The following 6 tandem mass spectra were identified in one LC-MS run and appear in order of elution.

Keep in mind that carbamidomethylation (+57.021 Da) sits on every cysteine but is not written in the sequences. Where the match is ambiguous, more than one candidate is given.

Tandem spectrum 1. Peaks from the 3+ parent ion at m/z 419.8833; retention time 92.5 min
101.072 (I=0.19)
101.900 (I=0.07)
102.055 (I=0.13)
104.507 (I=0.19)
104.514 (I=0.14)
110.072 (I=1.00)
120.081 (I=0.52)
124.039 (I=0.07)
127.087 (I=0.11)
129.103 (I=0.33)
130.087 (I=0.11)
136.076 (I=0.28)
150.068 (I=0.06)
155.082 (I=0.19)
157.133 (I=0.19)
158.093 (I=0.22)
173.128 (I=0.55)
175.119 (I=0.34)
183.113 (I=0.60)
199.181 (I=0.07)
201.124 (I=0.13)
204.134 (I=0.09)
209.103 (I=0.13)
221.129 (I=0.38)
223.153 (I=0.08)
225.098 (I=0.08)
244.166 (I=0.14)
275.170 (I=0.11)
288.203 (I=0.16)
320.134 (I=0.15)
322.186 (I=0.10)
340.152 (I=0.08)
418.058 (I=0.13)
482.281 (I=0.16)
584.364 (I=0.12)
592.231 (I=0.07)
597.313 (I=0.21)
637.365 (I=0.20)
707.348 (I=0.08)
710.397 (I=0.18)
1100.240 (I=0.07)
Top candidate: [-17.0265]-QVEAHLDGHLR (confidence 99%)
Explained peaks: 101.072 is Q immonium | 102.055 is E immonium | 110.072 is H immonium | 158.093 is y1-NH3 | 175.119 is y1 | 183.113 is a2 | 288.203 is y2 | 322.186 is int(AHL) | 340.152 is b3 | 482.281 is y4 | 597.313 is y5 | 710.397 is y6

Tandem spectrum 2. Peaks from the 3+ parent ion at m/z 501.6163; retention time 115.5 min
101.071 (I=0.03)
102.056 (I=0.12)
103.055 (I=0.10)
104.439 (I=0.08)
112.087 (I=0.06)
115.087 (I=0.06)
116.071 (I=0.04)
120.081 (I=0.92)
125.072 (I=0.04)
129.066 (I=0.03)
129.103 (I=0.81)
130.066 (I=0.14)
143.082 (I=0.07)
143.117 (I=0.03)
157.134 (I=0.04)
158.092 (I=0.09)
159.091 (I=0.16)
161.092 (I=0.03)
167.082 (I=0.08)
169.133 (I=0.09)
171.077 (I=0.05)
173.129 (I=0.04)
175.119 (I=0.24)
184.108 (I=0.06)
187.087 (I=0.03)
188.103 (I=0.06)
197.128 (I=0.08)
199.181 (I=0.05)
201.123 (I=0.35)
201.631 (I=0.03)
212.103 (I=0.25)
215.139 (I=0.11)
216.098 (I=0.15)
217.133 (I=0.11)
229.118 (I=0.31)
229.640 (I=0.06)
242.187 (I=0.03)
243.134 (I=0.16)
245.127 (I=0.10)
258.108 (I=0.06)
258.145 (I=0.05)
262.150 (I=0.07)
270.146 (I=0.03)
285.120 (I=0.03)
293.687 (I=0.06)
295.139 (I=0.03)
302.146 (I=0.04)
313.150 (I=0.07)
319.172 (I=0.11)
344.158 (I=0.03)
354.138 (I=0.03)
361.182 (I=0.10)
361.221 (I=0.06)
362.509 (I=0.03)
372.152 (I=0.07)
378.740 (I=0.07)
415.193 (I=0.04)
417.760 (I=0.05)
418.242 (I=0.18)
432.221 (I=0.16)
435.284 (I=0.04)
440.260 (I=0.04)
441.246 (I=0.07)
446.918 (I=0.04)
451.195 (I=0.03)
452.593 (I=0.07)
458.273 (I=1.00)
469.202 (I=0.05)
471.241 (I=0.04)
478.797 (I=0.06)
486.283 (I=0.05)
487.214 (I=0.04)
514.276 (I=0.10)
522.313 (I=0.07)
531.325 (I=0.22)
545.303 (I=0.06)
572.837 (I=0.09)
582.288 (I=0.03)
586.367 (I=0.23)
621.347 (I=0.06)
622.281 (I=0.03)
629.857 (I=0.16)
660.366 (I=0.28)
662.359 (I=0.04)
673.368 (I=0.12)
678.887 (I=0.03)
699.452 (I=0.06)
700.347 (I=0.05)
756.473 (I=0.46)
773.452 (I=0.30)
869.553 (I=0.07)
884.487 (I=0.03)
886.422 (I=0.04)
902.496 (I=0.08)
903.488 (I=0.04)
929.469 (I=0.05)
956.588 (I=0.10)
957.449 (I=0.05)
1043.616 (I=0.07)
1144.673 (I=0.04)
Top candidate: FPNTSSIGIKPVSR (confidence 99%)
Explained peaks: 112.087 is R-NH3 immonium | 120.081 is F immonium | 158.092 is y1-NH3 | 169.133 is int(PV-CO) | 173.129 is int(SI-CO) | 175.119 is y1 | 184.108 is int(PN-CO) | 188.103 is int(NT-CO) | 197.128 is int(PV) | 201.123 is int(SI) | 212.103 is int(PN) | 216.098 is int(NT) | 217.133 is a2 | 229.640 is y4²⁺ | 242.187 is int(IK) | 245.127 is b2 | 258.145 is int(SIG) | 262.150 is y2 | 293.687 is y5²⁺ | 295.139 is int(PNT-H2O) | 313.150 is int(PNT) | 361.221 is y3 | 378.740 is y7²⁺ | 435.284 is y8²⁺ | 440.260 is y4-H2O | 441.246 is y4-NH3 | 452.593 is y13³⁺ | 458.273 is y4 | 478.797 is y9²⁺ | 487.214 is int(PNTSS) | 514.276 is b10-H2O²⁺ | 522.313 is y10²⁺ | 572.837 is y11²⁺ | 586.367 is y5 | 621.347 is b12²⁺ | 629.857 is y12²⁺ | 699.452 is y6 | 756.473 is y7 | 869.553 is y8 | 956.588 is y9 | 1043.616 is y10 | 1144.673 is y11

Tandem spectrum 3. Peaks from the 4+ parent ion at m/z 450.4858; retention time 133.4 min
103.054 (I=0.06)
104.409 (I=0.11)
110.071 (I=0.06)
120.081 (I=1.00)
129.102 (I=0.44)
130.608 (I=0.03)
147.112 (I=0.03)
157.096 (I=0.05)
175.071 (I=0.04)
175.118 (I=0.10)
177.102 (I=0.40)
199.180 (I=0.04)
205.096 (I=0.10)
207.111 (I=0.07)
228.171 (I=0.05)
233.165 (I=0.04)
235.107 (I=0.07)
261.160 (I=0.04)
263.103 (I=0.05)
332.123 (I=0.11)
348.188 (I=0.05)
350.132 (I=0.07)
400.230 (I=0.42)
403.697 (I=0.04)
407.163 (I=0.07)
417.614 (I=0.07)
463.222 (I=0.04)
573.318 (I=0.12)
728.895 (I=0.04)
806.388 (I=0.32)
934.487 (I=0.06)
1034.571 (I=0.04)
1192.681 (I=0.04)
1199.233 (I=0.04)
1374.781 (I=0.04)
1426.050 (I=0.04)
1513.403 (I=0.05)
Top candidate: VGFDSFLVKPGHDPQR (confidence 90%)
Explained peaks: 110.071 is H immonium | 120.081 is F immonium | 129.102 is a2 | 157.096 is b2 | 175.118 is y1 | 177.102 is int(GF-CO) | 205.096 is int(GF) | 207.111 is int(SF-CO) | 228.171 is int(VK) | 233.165 is int(FL-CO) | 235.107 is int(SF) | 261.160 is int(FL) | 263.103 is int(FD) | 332.123 is int(FDS-H2O) | 348.188 is int(SFL) | 350.132 is int(FDS) | 400.230 is y3 | 403.697 is y7²⁺ | 407.163 is int(PGHD) | 806.388 is y7 | 934.487 is y8

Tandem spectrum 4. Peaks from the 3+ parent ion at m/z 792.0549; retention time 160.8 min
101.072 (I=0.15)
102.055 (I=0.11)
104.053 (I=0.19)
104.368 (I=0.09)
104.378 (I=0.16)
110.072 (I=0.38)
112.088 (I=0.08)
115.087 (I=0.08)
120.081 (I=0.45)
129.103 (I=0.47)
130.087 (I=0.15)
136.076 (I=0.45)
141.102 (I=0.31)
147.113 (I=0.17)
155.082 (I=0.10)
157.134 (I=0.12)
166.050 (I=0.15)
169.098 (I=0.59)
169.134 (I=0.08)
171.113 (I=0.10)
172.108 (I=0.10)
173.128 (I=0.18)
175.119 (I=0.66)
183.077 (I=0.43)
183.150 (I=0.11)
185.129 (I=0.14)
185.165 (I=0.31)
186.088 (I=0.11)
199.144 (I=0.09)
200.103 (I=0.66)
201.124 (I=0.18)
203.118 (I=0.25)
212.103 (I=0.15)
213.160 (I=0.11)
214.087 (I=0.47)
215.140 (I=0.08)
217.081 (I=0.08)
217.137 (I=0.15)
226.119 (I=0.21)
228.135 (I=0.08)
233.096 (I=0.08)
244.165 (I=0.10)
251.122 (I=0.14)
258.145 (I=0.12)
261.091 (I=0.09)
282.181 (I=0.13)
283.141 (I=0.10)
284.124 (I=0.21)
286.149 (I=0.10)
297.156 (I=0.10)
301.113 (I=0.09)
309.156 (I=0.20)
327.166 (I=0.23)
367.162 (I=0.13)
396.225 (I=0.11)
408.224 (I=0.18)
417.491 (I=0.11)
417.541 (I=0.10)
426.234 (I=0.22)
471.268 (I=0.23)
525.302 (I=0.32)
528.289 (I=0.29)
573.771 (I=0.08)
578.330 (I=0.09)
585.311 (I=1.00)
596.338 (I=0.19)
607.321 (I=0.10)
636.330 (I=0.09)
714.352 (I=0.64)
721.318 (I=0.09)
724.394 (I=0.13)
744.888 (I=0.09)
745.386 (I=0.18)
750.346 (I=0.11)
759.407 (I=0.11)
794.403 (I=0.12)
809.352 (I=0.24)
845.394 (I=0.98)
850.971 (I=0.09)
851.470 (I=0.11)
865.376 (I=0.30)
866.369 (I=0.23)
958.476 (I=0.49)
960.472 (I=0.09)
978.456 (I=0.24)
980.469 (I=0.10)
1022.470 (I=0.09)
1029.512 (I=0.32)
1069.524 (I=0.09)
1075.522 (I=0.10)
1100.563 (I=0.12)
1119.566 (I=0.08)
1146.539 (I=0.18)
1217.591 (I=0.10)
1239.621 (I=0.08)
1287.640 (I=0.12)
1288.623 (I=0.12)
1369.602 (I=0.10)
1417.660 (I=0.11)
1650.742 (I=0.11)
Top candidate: AQPAGTVVAYSDNAAIMEGGPAQR (confidence 99%)
Explained peaks: 101.072 is Q immonium | 102.055 is E immonium | 104.053 is M immonium | 112.088 is R-NH3 immonium | 136.076 is Y immonium | 172.108 is a2 | 175.119 is y1 | 183.077 is b2-NH3 | 200.103 is b2 | 212.103 is int(GGP) | 226.119 is int(PAG) | 258.145 is int(GTV) | 283.141 is int(GGPA) | 286.149 is y2-NH3 | 297.156 is b3 | 301.113 is int(DNA) | 327.166 is int(PAGT) | 426.234 is int(PAGTV) | 471.268 is y4 | 525.302 is int(PAGTVV) | 528.289 is y5 | 585.311 is y6 | 607.321 is b7-H2O | 714.352 is y7 | 724.394 is b8 | 845.394 is y8 | 958.476 is y9 | 1029.512 is y10 | 1100.563 is y11 | 1650.742 is y16

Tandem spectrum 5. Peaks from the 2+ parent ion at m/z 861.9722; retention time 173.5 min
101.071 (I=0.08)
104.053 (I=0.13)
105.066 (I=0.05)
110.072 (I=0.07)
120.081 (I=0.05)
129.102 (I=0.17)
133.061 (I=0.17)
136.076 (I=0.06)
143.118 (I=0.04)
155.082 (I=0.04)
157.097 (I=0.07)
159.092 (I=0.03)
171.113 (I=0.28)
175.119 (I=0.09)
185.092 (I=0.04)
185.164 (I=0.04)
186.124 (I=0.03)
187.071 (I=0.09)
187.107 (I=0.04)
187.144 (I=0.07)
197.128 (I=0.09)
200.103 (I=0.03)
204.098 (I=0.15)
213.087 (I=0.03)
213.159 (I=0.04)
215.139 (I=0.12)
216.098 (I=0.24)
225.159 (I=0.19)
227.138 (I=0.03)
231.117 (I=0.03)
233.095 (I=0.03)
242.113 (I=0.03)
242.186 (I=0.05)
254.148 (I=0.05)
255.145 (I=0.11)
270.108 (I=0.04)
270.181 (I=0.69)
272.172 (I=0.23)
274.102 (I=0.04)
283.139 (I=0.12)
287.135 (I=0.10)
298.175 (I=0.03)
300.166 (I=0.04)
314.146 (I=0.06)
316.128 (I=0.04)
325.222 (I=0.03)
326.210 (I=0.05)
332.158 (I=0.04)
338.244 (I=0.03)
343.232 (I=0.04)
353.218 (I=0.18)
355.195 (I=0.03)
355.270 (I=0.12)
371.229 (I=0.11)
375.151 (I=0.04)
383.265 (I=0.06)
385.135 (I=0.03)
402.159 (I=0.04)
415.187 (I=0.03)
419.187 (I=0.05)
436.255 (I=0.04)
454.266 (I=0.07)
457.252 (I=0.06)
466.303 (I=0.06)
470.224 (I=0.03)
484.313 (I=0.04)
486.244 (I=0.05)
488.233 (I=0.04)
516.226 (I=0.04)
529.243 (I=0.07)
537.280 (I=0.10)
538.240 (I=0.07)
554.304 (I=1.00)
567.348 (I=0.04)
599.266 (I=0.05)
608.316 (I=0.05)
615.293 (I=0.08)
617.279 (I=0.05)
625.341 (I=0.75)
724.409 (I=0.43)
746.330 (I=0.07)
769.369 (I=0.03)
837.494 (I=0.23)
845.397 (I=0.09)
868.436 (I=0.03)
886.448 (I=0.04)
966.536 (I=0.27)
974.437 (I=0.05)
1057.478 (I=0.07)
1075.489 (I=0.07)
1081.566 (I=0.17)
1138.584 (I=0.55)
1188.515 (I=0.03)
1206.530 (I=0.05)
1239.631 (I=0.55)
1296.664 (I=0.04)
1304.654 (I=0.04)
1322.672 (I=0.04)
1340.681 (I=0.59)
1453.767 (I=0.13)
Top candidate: IGVLTTGDELVAPGQPR (confidence 99%)
Explained peaks: 101.071 is Q immonium | 129.102 is int(GV-CO) | 143.118 is a2 | 155.082 is int(PG) | 157.097 is int(GV) | 171.113 is b2 | 175.119 is y1 | 185.164 is int(VL-CO) | 187.144 is int(LT-CO) | 197.128 is int(LT-H2O) | 213.159 is int(VL) | 215.139 is int(LT) | 242.186 is a3 | 255.145 is y2-NH3 | 270.181 is b3 | 272.172 is y2 | 274.102 is int(TGD) | 283.139 is int(PGQ) | 355.270 is a4 | 371.229 is int(GVLT) | 375.151 is int(TTGD) | 383.265 is b4 | 457.252 is y4 | 466.303 is b5-H2O | 484.313 is b5 | 537.280 is y5-NH3 | 554.304 is y5 | 567.348 is b6-H2O | 608.316 is y6-NH3 | 625.341 is y6 | 724.409 is y7 | 837.494 is y8 | 868.436 is b9-H2O | 886.448 is b9 | 966.536 is y9 | 1081.566 is y10 | 1138.584 is y11 | 1239.631 is y12 | 1322.672 is y13-H2O | 1340.681 is y13 | 1453.767 is y14
Another precursor seems to contribute: NGKWEMVETMVSQAN (2+), giving 133.061 is y1 | 204.098 is y2 | 300.166 is b3 | 332.158 is y3 | 419.187 is y4 | 486.244 is b4 | 746.330 is b6 | 845.397 is b7 | 974.437 is b8 | 1075.489 is b9 | 1206.530 is b10

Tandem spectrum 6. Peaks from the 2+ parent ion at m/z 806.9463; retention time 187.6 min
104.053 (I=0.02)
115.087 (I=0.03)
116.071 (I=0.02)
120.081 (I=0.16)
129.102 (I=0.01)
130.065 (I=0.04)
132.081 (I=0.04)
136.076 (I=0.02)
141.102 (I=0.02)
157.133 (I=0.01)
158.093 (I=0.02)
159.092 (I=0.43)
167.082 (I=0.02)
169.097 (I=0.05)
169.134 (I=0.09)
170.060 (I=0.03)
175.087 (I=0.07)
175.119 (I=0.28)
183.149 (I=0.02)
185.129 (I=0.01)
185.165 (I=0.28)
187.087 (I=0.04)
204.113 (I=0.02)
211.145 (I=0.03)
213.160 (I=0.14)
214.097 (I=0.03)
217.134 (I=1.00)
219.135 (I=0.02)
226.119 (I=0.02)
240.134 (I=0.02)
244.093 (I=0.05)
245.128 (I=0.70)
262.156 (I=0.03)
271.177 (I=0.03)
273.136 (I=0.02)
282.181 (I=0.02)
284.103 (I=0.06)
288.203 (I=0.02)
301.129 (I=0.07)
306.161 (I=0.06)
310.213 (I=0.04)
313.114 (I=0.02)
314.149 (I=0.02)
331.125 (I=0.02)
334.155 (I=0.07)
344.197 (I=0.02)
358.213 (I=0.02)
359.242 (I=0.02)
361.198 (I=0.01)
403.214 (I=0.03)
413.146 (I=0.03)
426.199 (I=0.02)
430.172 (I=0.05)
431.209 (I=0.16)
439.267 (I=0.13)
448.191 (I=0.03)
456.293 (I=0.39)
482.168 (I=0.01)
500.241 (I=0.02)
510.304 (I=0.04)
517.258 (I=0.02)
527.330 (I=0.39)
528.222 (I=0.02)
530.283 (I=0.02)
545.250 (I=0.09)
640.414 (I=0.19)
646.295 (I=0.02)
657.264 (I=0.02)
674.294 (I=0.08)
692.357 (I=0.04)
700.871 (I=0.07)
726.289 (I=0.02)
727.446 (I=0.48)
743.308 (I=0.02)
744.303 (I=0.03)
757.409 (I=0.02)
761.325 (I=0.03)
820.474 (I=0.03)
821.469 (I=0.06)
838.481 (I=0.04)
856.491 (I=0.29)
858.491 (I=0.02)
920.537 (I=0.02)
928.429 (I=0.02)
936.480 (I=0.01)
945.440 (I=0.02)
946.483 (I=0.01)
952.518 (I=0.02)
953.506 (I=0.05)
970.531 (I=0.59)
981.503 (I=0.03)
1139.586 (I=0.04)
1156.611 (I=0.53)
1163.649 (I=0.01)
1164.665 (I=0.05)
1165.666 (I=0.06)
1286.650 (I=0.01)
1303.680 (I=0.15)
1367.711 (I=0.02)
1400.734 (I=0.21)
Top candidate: VLPFWNESIAPAIR (confidence 99%)
Explained peaks: 120.081 is F immonium | 141.102 is int(AP-CO) | 157.133 is int(IA-CO) | 158.093 is y1-NH3 | 159.092 is W immonium | 169.097 is int(AP) | 175.119 is y1 | 183.149 is int(LP-CO) | 185.129 is int(IA) | 185.165 is a2 | 211.145 is int(LP) | 213.160 is b2 | 217.134 is int(PF-CO) | 240.134 is int(APA) | 244.093 is int(NE) | 245.128 is int(PF) | 271.177 is y2-NH3 | 273.136 is int(WN-CO) | 282.181 is int(IAP) | 288.203 is y2 | 301.129 is int(WN) | 306.161 is int(FW-CO) | 310.213 is b3 | 313.114 is int(NES-H2O) | 331.125 is int(NES) | 334.155 is int(FW) | 358.213 is int(LPF) | 359.242 is y3 | 430.172 is int(WNE) | 431.209 is int(PFW) | 439.267 is b4-H2O | 456.293 is y4 | 510.304 is y5-NH3 | 527.330 is y5 | 545.250 is int(PFWN) | 640.414 is y6 | 674.294 is int(PFWNE) | 692.357 is y12-NH3²⁺ | 700.871 is y12²⁺ | 727.446 is y7 | 757.409 is b6 | 761.325 is int(PFWNES) | 838.481 is y8-H2O | 856.491 is y8 | 952.518 is y9-H2O | 953.506 is y9-NH3 | 970.531 is y9 | 1139.586 is b10-H2O | 1156.611 is y10 | 1286.650 is y11-NH3 | 1303.680 is y11 | 1400.734 is y12

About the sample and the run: This sample is of Bordetella bronchiseptica origin. Proteins were proteolysed with trypsin. MS instrument: Q Exactive.